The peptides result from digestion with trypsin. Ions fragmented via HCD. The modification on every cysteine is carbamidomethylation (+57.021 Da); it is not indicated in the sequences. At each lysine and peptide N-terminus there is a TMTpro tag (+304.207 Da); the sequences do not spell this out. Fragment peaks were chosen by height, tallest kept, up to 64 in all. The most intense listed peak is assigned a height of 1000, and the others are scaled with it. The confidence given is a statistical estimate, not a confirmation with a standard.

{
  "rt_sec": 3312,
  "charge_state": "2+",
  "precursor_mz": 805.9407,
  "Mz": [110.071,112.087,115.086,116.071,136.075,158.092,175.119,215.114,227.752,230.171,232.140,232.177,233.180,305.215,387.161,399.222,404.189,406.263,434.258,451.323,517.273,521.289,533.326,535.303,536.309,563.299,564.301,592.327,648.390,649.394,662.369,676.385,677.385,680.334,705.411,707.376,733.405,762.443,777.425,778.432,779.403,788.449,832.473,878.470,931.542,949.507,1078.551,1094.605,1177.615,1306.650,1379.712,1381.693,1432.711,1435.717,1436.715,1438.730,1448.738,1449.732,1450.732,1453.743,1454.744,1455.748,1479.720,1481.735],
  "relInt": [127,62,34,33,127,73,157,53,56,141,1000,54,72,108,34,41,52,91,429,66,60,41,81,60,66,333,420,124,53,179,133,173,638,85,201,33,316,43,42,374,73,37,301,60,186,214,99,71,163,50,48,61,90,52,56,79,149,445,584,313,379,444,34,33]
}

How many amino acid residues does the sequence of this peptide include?
Number of residues: 12.

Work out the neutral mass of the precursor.
1609.867 Da, found by subtracting 1.00728 from the m/z and multiplying the difference by 2.

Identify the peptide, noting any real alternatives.
EVEAVVYLGDGR, 99%

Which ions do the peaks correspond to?
imm R-NH3 112.087; imm Y 136.075; y1-NH3+ 158.092; y1+ 175.119; y2-NH3+ 215.114; y2+ 232.140; intact tag 305.215; y4-NH3+ 387.161; int(VEAV) 399.222; y4+ 404.189; a1+ 406.263; b1+ 434.258; y5+ 517.273; b2+ 533.326; b3+ 662.369; y6+ 680.334; a4+ 705.411; b4+ 733.405; y7+ 779.403; b5+ 832.473; y8+ 878.470; b6+ 931.542; y9+ 949.507; y10+ 1078.551; b7+ 1094.605; y11+ 1177.615